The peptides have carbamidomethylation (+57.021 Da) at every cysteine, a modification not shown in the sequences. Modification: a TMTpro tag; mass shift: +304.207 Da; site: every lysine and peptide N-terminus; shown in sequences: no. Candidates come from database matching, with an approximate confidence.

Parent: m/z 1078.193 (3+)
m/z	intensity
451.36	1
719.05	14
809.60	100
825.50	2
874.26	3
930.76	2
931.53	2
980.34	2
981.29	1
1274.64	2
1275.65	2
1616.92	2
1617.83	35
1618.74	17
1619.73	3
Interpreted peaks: 451.36 [y1 +K]; 1274.64 [y8]; 874.26 [b12++]; 1616.92 [b11-NH3]; 1275.65 [y8 isotope]
Candidates:
* SELDFDTDQYDILVSDFDTEEK [0.60]

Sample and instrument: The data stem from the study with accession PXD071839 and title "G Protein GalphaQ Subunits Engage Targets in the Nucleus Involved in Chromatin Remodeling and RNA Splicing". Organism of origin: Homo sapiens. Sample conditions: strain: HEK293A; material: cells; extract: streptavidin pulldown of biotinylated proteins; multiplexed conditions: Galphaq(Q209L)-TurboID, Galphaq(wild type)-TurboID, TurboID-CaaX control. Proteolysis was carried out with trypsin. Instrument = Orbitrap Fusion; fragmentation = CID. Fragment tolerance: 0.5 m/z.